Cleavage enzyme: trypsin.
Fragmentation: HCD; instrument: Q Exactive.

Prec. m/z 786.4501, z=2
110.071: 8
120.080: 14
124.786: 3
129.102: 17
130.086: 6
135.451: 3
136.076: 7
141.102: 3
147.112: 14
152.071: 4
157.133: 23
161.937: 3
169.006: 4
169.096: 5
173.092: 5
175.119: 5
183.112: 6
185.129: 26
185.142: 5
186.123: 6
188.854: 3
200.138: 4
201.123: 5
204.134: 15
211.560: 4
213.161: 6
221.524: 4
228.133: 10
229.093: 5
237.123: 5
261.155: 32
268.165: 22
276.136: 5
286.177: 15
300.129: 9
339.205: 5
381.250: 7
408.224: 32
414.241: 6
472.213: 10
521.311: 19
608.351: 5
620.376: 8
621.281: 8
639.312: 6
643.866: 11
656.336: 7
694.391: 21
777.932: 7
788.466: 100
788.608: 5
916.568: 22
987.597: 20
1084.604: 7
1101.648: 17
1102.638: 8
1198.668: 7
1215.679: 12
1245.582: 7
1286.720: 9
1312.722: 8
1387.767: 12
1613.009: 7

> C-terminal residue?
Lysine, written K.

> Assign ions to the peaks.
147.112	y_1+
204.134	y_2+
261.155	y_3+
408.224	y_4+
521.311	y_5+
620.376	y_6+
788.466	y_8+
916.568	y_9+
987.597	y_10+
1101.648	y_11+
1215.679	y_12+
608.351	y_12++
1286.720	y_13+
643.866	y_13++
1387.767	y_14+
694.391	y_14++
185.129	b_2+
286.177	b_3+
656.336	b_7+
129.102	y_1-H2O+
130.086	y_1-NH3+
186.123	y_2-H2O+
1084.604	y_11-NH3+
1198.668	y_12-NH3+
268.165	b_3-H2O+
339.205	b_4-H2O+
639.312	b_7-NH3+
157.133	a_2+
777.932	precursor-NH3++
141.102	internal PA-CO
169.096	internal PA
173.092	internal TA
200.138	internal AK
213.161	internal VL
229.093	internal NN
300.129	internal ANN
381.250	internal PAVL
120.080	immonium F

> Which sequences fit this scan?
  ALTANNAKPAVLFGGK: almost certain

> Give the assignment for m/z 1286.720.
At m/z 1286.720 the ion is y_13+, which denotes the last 13 residues (ANNAKPAVLFGGK), charge 1+.

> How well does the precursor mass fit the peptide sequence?
Compared with the calculated m/z (786.4488), the error amounts to +1.6 ppm.

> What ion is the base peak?
m/z 788.466: y_8+, the last 8 residues (PAVLFGGK), charge 1+.